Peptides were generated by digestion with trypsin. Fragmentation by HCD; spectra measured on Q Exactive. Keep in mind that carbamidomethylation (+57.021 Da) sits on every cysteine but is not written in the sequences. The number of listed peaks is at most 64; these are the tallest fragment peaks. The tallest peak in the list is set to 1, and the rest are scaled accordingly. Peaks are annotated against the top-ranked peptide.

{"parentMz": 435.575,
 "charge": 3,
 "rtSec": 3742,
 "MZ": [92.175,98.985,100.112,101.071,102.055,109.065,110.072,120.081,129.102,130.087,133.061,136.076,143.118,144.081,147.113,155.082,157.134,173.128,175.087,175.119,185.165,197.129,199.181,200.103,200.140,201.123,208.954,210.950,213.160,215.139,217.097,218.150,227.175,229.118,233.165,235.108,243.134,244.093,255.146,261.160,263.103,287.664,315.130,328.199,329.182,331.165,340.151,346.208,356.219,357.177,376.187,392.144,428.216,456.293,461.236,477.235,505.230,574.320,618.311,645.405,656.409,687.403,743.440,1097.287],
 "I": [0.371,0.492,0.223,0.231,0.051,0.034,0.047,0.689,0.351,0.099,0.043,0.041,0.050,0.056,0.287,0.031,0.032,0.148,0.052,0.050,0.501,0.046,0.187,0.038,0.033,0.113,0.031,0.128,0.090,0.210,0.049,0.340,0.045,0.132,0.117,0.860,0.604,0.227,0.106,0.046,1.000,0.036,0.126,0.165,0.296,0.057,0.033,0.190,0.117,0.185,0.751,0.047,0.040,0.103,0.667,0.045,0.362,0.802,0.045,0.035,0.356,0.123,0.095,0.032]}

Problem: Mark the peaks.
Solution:
147.113 → y1
218.150 → y2
346.208 → y3
461.236 → y4
574.320 → y5
287.664 → y5(2+)
687.403 → y6
263.103 → b2
376.187 → b3
505.230 → b4
618.311 → b5
129.102 → y1-H2O
130.087 → y1-NH3
200.140 → y2-H2O
201.123 → y2-NH3
328.199 → y3-H2O
329.182 → y3-NH3
235.108 → a2
477.235 → a4
199.181 → int. II-CO
200.103 → int. QA
215.139 → int. LE-CO
227.175 → int. II
229.118 → int. ID
233.165 → int. FL-CO
243.134 → int. LE
244.093 → int. DQ
261.160 → int. FL
315.130 → int. DQA
356.219 → int. LEI
357.177 → int. IDQ
428.216 → int. IDQA
101.071 → immonium Q
102.055 → immonium E
120.081 → immonium F

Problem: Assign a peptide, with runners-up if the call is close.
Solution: DFLEIIIDQAK (prob. 99%)